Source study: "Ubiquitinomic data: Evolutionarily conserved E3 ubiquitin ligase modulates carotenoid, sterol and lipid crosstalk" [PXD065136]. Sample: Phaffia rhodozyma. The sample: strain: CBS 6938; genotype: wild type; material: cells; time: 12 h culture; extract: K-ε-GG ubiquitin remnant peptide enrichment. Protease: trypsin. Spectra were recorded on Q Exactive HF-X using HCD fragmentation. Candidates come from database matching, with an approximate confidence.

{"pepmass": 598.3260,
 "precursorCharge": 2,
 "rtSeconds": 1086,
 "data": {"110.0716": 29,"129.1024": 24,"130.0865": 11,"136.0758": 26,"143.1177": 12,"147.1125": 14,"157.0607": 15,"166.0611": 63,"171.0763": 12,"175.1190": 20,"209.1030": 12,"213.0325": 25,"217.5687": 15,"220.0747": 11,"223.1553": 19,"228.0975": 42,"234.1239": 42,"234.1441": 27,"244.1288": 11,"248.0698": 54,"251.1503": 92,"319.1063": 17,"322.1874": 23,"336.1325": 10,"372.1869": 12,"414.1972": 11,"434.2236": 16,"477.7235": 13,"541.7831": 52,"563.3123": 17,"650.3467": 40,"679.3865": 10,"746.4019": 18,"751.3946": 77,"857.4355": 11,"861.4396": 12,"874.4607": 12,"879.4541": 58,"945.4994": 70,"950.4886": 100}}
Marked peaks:
* 251.1503 = b2
* 945.4994 = y9
* 541.7831 = y10²⁺
* 110.0716 = H immonium
* 234.1441 = y2
* 129.1024 = y1-H2O
* 322.1874 = b3
* 223.1553 = a2
* 746.4019 = y7
* 434.2236 = y4
* 147.1125 = y1
* 874.4607 = y8
* 857.4355 = y8-NH3
* 130.0865 = y1-NH3
Potential peptides:
- IHAQALQAESK - near certain
Modifications: none; Molecular formula: C51H86N16O17; Theoretical neutral mass: 1194.6357 Da; Mass error: +1.5 ppm; Share of listed intensity explained: 36%; Organism: Phaffia rhodozyma; Residues the ladder does not order: A5-Q7, A8-E9
Further peaks fit a co-eluting peptide: SC(+57.02)AQTSSLTSR, charge 2, m/z 599.28; its peaks: y1 175.1190, b2 248.0698, b3 319.1063, y5 563.3123, y6 650.3467, y7 751.3946, y8 879.4541, y9 950.4886